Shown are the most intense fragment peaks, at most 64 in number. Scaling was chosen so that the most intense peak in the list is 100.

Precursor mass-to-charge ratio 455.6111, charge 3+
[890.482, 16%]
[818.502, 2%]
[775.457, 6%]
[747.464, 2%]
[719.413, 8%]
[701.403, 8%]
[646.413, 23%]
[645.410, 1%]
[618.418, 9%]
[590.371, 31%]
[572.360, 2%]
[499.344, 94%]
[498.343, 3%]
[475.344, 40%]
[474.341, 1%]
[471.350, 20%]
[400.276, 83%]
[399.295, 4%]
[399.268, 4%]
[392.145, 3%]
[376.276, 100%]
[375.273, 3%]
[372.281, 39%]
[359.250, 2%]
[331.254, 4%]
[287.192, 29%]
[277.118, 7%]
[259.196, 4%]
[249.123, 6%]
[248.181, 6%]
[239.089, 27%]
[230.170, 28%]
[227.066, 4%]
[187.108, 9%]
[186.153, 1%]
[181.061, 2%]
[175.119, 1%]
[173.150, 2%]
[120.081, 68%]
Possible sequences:
1) (+229.16)-GIVFEDVK(+229.16): 99%
Modifications: a TMT 6/10/11-plex tag on the N-terminus and a TMT 6/10/11-plex tag on K8; Elemental formula: C58[13C]8H107N11[15N]2O17; Monoisotopic mass: 1363.8117 Da; Share of listed intensity explained: 90%; Bond coverage: 7 of 7; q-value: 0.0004; Protein match: Medium-chain specific acyl-CoA dehydrogenase, mitochondrial (ACADM, P11310); Protein positions: 249-256; Taxon: Homo sapiens; Precursor neutral mass: 1363.811 Da; Stretches of unproven order: none
Fragment assignments: 120.081 (immonium F), 230.170 (intact tag), 249.123 (internal FE-CO), 259.196 (a_1), 277.118 (internal FE), 287.192 (b_1), 359.250 (y_1-NH3), 372.281 (a_2), 376.276 (y_1), 392.145 (internal FED), 400.276 (b_2), 471.350 (a_3), 475.344 (y_2), 499.344 (b_3), 572.360 (y_3-H2O), 590.371 (y_3), 618.418 (a_4), 646.413 (b_4), 701.403 (y_4-H2O), 719.413 (y_4), 747.464 (a_5), 775.457 (b_5), 890.482 (b_6)

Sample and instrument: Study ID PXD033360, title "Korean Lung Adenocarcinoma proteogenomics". Sampled organism(s): Homo sapiens. The sample: material: lung tissue; clinical group: never-smoker lung adenocarcinoma without EGFR or ALK alteration; extract: tryptic peptides, high-pH reversed-phase fraction, global proteome; fraction: 24. enzyme=trypsin. Note that the data were acquired on Q Exactive with HCD fragmentation.